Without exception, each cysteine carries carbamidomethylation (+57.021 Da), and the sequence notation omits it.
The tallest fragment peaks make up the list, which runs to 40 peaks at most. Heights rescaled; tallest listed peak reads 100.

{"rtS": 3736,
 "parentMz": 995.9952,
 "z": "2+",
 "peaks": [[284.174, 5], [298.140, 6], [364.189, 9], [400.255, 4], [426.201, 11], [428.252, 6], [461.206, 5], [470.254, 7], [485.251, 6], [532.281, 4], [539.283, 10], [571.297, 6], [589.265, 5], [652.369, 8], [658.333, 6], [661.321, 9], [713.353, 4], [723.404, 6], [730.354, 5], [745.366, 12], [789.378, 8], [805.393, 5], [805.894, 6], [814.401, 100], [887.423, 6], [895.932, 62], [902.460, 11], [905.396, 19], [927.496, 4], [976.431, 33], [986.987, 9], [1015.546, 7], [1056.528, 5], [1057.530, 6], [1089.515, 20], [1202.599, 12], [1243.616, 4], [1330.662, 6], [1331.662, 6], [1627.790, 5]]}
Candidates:
1. TVYPAEQLLACSSTWHK (99%)
Modified residues: only the fixed ones | Chemical formula: C89H135N23O27S | Monoisotopic mass: 1989.9618 Da | Bond coverage: 13 of 16 | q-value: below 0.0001 | Neutral mass: 1989.976 Da | Order not shown by the fragments: T1-V2, P4-A5, H16-K17
Annotation:
- y2 +HK, 284.174
- y3 +W, 470.254
- y4 +T, 571.297
- y5 +S, 658.333
- y6 +S, 745.366
- y7 +C, 905.396
- y8 +A, 976.431
- y9 +L, 1089.515
- y10 +L, 1202.599
- y11 +Q, 1330.662
- y12++ +E, 730.354
- y14 +PA, 1627.790
- y14++, 814.401
- y15++ +Y, 895.932
- b3 +TVY, 364.189
- b5 +PA, 532.281
- b6 +E, 661.321
- b7 +Q, 789.378
- b8 +L, 902.460
- b9 +L, 1015.546
- y14-H2O++, 805.393
- y14-NH3++, 805.894
- y15-NH3++, 887.423
- prec-H2O++, 986.987
- int. PAE, 298.140
- int. PAEQ, 426.201
- int. YPAE, 461.206
- int. PAEQL, 539.283
- int. PAEQLL, 652.369
- y11 13C, 1331.662

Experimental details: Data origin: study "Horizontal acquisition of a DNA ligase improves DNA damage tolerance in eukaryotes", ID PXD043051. Species sampled: Adineta vaga. Sample conditions: material: whole animal soluble protein extract. The peptides come from proteins digested with trypsin. Measured on timsTOF Pro.